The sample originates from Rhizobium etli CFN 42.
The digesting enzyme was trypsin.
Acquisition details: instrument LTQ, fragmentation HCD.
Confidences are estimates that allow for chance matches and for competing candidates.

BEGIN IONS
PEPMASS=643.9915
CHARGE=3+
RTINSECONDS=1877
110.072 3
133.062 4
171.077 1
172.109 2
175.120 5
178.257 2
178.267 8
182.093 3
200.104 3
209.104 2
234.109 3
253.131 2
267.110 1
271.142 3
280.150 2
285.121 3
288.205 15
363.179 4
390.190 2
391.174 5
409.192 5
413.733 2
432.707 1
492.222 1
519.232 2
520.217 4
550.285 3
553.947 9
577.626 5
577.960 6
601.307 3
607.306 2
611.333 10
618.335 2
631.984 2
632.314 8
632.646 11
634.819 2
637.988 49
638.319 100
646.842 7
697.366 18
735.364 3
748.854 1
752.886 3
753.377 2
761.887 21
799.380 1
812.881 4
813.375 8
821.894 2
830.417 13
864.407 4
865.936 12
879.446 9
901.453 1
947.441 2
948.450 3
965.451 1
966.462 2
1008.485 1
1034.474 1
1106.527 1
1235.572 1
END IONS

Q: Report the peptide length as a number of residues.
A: Number of residues: 17.

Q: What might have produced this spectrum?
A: QAAHETGPAVHREEEIR
Posterior probability: 0.99

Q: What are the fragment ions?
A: 110.072 -> immonium H; 172.109 -> a2; 175.120 -> y1; 182.093 -> b2-H2O; 200.104 -> b2; 209.104 -> int AH; 253.131 -> b3-H2O; 267.110 -> int HE; 271.142 -> b3; 288.205 -> y2; 390.190 -> b4-H2O; 391.174 -> b4-NH3; 519.232 -> b5-H2O; 520.217 -> b5-NH3; 553.947 -> y14+++; 577.626 -> y15+++; 577.960 -> y15+++ 13C; 601.307 -> y16+++; 618.335 -> y10++; 637.988 -> prec-H2O+++; 638.319 -> prec-NH3+++; 646.842 -> y11++; 697.366 -> y12++; 748.854 -> b14-NH3++; 752.886 -> y13-H2O++; 753.377 -> y13-NH3++; 761.887 -> y13++; 812.881 -> b15-H2O++; 813.375 -> b15-NH3++; 830.417 -> y14++; 865.936 -> y15++; 901.453 -> y16++